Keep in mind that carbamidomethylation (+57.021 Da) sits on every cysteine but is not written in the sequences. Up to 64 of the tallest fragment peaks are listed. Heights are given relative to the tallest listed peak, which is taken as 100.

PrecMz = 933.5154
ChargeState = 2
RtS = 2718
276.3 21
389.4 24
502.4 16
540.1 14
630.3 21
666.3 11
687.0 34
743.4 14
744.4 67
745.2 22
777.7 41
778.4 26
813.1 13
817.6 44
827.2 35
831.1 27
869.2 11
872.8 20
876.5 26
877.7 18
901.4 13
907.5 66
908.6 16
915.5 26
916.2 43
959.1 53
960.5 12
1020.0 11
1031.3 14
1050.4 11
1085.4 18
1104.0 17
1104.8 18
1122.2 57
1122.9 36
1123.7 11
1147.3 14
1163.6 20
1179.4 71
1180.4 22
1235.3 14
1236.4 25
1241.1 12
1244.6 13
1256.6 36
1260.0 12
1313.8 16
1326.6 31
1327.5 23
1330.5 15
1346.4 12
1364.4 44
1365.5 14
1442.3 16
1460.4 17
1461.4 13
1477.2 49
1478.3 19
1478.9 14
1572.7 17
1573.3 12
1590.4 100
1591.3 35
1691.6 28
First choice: IVVLDFGSQYNQLITR
Certainty: 0.99
Other contenders: n/a
Modifications: none | Precursor error: +6.2 ppm | Share of listed intensity explained: 55% | Bonds covered: 11 of 15 | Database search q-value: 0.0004 | From protein: GMP synthase [glutamine-hydrolyzing] (guaA, A0A2T5IMV0) | Position in protein: 11-26 | Order not fixed by the main ion series: I1-V2, L4-D5, Y10-N11
Peak assignments: 630.3 y5, 907.5 y7, 1122.2 y9, 1179.4 y10, 1326.6 y11, 777.7 y13++, 827.2 y14++, 540.1 b5, 687.0 b6, 831.1 b8, 959.1 b9, 1236.4 b11, 1364.4 b12, 1590.4 b14, 1691.6 b15, 813.1 b8-H2O, 1346.4 b12-H2O, 1460.4 b13-NH3, 1572.7 b14-H2O, 744.4 y6 or b7, 908.6 y7 iso1, 1180.4 y10 iso1, 1327.5 y11 iso1, 1365.5 b12 iso1, 1461.4 b13-NH3 iso1, 1591.3 b14 iso1

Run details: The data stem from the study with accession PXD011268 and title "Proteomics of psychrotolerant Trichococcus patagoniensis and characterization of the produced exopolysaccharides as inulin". Organism of origin: Trichococcus patagoniensis. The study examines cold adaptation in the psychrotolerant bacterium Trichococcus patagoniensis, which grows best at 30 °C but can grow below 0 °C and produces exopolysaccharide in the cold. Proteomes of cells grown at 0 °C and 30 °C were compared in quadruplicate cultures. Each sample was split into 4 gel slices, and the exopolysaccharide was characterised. Enzymatic digestion was performed using trypsin. These are CID spectra acquired on LTQ Orbitrap. Low-resolution MS/MS; allow 0.5 m/z on fragment masses.